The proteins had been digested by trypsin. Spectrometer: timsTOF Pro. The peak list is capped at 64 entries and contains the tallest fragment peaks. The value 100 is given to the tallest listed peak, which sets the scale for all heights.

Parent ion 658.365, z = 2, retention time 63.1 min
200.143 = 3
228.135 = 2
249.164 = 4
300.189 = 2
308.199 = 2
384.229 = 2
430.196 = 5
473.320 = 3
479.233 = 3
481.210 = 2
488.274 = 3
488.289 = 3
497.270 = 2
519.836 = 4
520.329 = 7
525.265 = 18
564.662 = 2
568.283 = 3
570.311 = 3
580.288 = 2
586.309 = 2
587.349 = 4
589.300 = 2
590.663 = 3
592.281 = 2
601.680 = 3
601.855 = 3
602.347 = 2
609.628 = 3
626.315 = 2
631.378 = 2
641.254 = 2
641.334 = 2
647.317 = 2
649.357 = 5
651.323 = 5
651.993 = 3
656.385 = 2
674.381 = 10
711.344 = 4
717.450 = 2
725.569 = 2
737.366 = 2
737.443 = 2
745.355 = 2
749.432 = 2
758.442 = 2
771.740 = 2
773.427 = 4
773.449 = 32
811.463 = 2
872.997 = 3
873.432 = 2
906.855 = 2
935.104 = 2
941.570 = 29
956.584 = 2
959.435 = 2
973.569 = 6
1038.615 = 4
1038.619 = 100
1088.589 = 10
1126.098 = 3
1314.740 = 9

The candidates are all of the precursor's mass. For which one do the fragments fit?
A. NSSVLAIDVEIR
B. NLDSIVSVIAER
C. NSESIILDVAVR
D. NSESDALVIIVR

Final answer: B, NLDSIVSVIAER. The number of matched b and y ions is 0 for A, 8 for B, 0 for C and 0 for D.

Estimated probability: 99%
Assignments:
200.143 a2
228.135 b2
430.196 b4
488.289 y4
525.265 b5-18
587.349 y5
649.357 precursor-18^2+
656.385 y6-18
674.381 y6
773.449 y7
973.569 y9
1088.589 y10